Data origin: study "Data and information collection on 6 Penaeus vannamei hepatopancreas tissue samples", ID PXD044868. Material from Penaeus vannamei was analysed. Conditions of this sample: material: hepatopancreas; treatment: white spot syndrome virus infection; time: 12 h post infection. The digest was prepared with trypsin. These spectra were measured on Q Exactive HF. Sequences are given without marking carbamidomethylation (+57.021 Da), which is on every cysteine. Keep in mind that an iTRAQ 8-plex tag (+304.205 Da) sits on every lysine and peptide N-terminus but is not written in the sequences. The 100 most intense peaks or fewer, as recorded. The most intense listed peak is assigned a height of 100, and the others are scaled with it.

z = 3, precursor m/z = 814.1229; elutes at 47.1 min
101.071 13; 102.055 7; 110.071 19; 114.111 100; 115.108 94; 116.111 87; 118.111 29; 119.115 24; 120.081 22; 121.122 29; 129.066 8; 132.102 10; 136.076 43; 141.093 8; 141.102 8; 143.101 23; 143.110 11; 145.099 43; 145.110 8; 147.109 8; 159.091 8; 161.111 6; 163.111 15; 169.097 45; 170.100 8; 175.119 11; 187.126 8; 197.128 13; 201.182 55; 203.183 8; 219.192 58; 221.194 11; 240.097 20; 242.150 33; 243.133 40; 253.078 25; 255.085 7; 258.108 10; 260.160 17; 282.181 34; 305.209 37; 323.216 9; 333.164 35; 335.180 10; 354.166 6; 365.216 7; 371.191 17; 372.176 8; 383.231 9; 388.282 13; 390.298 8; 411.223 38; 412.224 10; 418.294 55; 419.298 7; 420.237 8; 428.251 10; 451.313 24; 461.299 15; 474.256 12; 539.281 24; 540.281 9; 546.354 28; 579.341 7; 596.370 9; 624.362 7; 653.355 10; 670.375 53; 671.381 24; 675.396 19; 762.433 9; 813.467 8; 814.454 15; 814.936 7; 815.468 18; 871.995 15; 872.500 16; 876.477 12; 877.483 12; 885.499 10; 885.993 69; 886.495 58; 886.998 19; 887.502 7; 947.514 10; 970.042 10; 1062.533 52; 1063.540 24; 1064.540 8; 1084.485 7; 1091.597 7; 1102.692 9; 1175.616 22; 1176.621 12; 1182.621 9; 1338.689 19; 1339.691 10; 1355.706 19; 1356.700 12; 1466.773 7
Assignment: LQESNADLYKPALEQI 99%
Modifications: only the fixed ones
Elemental formula: C95[13C]14H178N26[15N]2O34
Monoisotopic mass: 2439.3471 Da
Cleavages seen: 13 of 15
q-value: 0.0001
Protein: 26S proteasome non-ATPase regulatory subunit 2 (C7M84_001761, A0A3R7N7T1)
Taxon: Penaeus vannamei
Neutral mass: 2439.347 Da
Cleavage: one end was not made by the enzyme
Residues the ladder does not order: P11-A12, L13-E14
Explained peaks: [(132.102, "y1"), (260.160, "y2"), (670.375, "y6"), (1102.692, "y7"), (418.294, "b1"), (546.354, "b2"), (675.396, "b3"), (762.433, "b4"), (876.477, "b5"), (947.514, "b6"), (1062.533, "b7"), (1175.616, "b8"), (1338.689, "b9"), (885.993, "b10++"), (970.042, "b12++"), (242.150, "y2-H2O"), (243.133, "y2-NH3"), (371.191, "y3-H2O"), (372.176, "y3-NH3"), (653.355, "y6-NH3"), (624.362, "y8-H2O++"), (390.298, "a1"), (282.181, "int. PAL"), (411.223, "int. PALE"), (539.281, "int. PALEQ"), (101.071, "immonium Q"), (102.055, "immonium E"), (136.076, "immonium Y"), (114.111, "reporter"), (115.108, "reporter"), (116.111, "reporter"), (118.111, "reporter"), (119.115, "reporter"), (121.122, "reporter"), (412.224, "int. PALE 13C"), (419.298, "b1 13C"), (540.281, "int. PALEQ 13C"), (671.381, "y6 13C"), (877.483, "b5 13C"), (886.495, "b10++ 13C"), (886.998, "b10++ 13C2"), (887.502, "b10++ 13C3"), (1063.540, "b7 13C"), (1064.540, "b7 13C2"), (1176.621, "b8 13C"), (1339.691, "b9 13C")]